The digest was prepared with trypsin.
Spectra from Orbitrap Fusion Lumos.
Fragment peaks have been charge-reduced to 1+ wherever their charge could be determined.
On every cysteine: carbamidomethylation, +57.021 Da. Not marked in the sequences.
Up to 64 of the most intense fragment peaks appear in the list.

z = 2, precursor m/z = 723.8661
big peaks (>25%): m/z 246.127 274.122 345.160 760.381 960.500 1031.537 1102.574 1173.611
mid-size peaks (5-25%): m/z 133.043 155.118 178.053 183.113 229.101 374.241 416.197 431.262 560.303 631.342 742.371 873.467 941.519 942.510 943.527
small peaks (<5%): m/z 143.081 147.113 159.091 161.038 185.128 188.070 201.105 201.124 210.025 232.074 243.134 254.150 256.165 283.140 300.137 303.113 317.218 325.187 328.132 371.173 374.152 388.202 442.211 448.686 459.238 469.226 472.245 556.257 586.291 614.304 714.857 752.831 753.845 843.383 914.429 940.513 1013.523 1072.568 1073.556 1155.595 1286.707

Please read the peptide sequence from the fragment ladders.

Neutral precursor mass: 1445.718 Da, from m/z 723.8661 at charge 2+.

The y-ion series, read from the C-terminus, with a start of 19.018 (water plus a proton):
y1 147.113: +128.095 = K
y3 317.218: +170.105 = a gap that fits A + V, or G + L/I (order open)
y4 374.241: +57.023 = G
y5 431.262: +57.021 = G
y6 560.303: +129.041 = E
y7 631.342: +71.039 = A
y8 760.381: +129.039 = E
y9 873.467: +113.086 = L/I
y10 960.500: +87.033 = S
y11 1031.537: +71.037 = A
y12 1102.574: +71.037 = A
y13 1173.611: +71.037 = A
y14 1286.707: +113.096 = L/I
Mass difference, last y ion to MH+: 160.02 = C(+57.02)

The b series is read from the N-terminus and starts from a proton (1.007):
b2 274.122: +273.115 = a gap that fits C(+57.02) + L/I, or S + W (order open)
b3 345.160: +71.038 = A
b4 416.197: +71.037 = A

Partial sequence: CLAAASLEAEGG<gap 170.105>K. Each L may be isoleucine.

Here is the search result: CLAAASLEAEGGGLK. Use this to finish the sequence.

170.105 = GL (calculated 170.106)
Its calculated mass is 1445.718 Da, and the precursor gives 1445.718.

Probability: 99%
Ion assignments:
* 147.113 = y1
* 317.218 = y3
* 374.241 = y4
* 431.262 = y5
* 560.303 = y6
* 631.342 = y7
* 760.381 = y8
* 873.467 = y9
* 960.500 = y10
* 1031.537 = y11
* 1102.574 = y12
* 1173.611 = y13
* 1286.707 = y14
* 274.122 = b2
* 345.160 = b3
* 416.197 = b4
* 742.371 = y8-H2O
* 472.245 = y10-NH3²⁺
* 1013.523 = y11-H2O
* 1155.595 = y13-H2O
* 469.226 = b5-H2O
* 556.257 = b6-H2O
* 133.043 = a1
* 246.127 = a2
* 388.202 = a4
* 714.857 = prec-H2O²⁺
* 143.081 = internal AA
* 183.113 = internal SL-H2O
* 185.128 = internal LA
* 201.124 = internal SL
* 243.134 = internal LE
* 256.165 = internal LAA